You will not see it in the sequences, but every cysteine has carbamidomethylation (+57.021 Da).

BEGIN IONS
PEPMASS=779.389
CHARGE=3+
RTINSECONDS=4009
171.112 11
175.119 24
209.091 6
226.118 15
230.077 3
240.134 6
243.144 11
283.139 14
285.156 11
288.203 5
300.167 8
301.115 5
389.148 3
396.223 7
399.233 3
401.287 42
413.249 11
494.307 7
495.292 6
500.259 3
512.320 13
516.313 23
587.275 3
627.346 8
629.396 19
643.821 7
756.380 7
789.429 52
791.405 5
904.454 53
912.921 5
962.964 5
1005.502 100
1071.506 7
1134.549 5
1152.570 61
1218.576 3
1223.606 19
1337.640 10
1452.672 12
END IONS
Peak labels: y1+ +R = 175.119; y2+ +L = 288.203; y3+ +L = 401.287; y4+ +D = 516.313; y5+ +L = 629.396; y6+ +C = 789.429; y7+ +D = 904.454; y8+ +T = 1005.502; y9+ +F = 1152.570; y10+ +A = 1223.606; y11+ +N = 1337.640; y12+ +D = 1452.672; y15++ +DEK = 912.921; b2+ +IG = 171.112; b3+ +N = 285.156; b4+ +K = 413.249; b5+ +V = 512.320; b6+ +D = 627.346; b7+ +E = 756.380; b9++ +KD = 500.259; y9-H2O+ = 1134.549; b4-NH3+ = 396.223; b5-H2O+ = 494.307; b5-NH3+ = 495.292; int(DN) = 230.077; int(NK) = 243.144; int(GNK) = 300.167; int(DNA) = 301.115; int(DCL) = 389.148; int(GNKV) = 399.233
Leading candidate: IGNKVDEKDNAFTDCLDLLR [99%]
Theoretical neutral mass: 2335.1478 Da; Cleavages seen: 18 of 19; From protein: Fibrinogen C-terminal domain-containing protein (DPMN_084409, A0A9D3YBR1); Position in protein: 135-154; Observed mass: 2335.145 Da

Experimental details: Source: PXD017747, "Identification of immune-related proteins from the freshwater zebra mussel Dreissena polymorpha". Sample source (organism): Dreissena polymorpha. The sample was digested using trypsin. The data come from Q Exactive HF.